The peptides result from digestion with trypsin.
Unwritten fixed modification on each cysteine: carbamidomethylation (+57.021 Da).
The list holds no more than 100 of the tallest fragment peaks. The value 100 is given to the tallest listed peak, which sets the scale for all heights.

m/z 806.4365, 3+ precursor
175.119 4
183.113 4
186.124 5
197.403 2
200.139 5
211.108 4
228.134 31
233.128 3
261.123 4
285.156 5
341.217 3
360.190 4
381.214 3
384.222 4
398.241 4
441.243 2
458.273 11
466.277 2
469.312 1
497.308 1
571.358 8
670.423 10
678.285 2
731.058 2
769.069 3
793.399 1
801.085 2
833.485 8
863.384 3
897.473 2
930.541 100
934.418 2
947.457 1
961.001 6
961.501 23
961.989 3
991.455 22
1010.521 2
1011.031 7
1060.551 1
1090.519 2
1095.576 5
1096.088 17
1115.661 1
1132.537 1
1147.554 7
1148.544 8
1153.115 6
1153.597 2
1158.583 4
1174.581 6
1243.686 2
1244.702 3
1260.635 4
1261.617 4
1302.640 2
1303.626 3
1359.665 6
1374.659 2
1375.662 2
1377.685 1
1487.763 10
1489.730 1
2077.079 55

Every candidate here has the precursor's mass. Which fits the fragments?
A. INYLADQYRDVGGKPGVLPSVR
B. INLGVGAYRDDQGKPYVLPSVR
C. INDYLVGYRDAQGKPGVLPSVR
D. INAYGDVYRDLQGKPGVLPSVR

Candidate B, INLGVGAYRDDQGKPYVLPSVR. In terms of matched b and y ions, the counts are 6 for A, 19 for B, 6 for C and 6 for D.

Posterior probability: 0.99
Fragment annotation: y1 (175.119), int. GK (186.124), a2 (200.139), b2-NH3 (211.108), b2 (228.134), int. PY-CO (233.128), int. PY (261.123), int. NLG (285.156), b3 (341.217), int. PYV (360.190), b4-NH3 (381.214), int. NLGV (384.222), b4 (398.241), y4-NH3 (441.243), y4 (458.273), a5 (469.312), b5 (497.308), y5 (571.358), y6 (670.423), y7 (833.485), y8 (930.541), y17^2 (961.001), y18^2 (1010.521), y20^2 (1095.576), y10 (1115.661), b11 (1174.581), b12 (1302.640), b13 (1359.665), b14 (1487.763), y19 (2077.079)